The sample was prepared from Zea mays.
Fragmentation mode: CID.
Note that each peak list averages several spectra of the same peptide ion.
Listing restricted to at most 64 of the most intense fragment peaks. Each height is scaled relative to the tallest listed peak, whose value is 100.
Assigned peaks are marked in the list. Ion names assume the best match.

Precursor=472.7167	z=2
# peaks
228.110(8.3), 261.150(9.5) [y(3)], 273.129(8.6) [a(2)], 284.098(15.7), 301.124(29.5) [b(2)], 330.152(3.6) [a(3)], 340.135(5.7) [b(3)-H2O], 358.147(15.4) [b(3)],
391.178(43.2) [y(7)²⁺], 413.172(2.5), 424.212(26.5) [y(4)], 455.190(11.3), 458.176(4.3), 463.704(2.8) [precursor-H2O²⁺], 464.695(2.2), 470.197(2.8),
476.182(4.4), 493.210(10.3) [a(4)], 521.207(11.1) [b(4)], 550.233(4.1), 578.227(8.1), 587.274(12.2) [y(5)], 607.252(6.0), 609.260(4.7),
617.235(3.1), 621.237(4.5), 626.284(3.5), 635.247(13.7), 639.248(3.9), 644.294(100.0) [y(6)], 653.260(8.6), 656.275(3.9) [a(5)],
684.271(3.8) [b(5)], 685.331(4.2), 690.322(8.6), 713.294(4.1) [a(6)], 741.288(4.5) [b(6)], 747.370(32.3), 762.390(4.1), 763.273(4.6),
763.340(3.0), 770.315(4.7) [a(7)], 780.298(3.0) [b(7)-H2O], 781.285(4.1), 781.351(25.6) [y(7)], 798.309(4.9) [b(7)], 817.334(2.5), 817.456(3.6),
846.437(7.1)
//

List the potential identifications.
{"YHGYYGGK": 0.99}

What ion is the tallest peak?
m/z 644.294 is labelled y(6), which refers to the last 6 residues (GYYGGK), charge 1+.

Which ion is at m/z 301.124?
The peak at m/z 301.124 is the ion b(2), which here means the first 2 residues (YH), charge 1+.

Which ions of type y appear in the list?
y3, y4, y5, y6 and y7.